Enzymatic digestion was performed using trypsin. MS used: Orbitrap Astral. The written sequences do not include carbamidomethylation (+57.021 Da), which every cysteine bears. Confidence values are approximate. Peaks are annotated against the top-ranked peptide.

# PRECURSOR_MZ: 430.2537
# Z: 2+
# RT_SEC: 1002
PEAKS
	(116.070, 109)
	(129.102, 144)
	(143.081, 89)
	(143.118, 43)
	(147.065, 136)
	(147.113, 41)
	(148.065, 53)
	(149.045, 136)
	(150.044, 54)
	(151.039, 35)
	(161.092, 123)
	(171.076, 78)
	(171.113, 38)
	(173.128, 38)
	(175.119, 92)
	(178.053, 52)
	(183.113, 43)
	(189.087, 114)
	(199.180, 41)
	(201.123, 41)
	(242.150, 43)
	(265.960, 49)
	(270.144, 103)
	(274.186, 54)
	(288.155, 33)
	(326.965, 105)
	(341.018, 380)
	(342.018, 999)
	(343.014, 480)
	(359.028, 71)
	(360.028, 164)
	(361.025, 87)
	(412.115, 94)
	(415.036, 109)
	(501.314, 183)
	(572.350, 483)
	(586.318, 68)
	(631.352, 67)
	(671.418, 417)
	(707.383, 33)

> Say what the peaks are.
- 175.12: y1
- 274.19: y2
- 501.31: y4
- 572.35: y5
- 671.42: y6
- 189.09: b2
- 288.16: b3
- 586.32: b6
- 171.08: b2-H2O
- 270.14: b3-H2O
- 161.09: a2

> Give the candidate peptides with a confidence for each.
{"STVANIVR": "95%"}

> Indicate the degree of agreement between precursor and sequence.
The error is +0.6 ppm relative to the theoretical m/z of 430.2534.

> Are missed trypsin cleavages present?
There are none.

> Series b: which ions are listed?
b2, b3 and b6.

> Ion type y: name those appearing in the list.
y1, y2, y4, y5 and y6.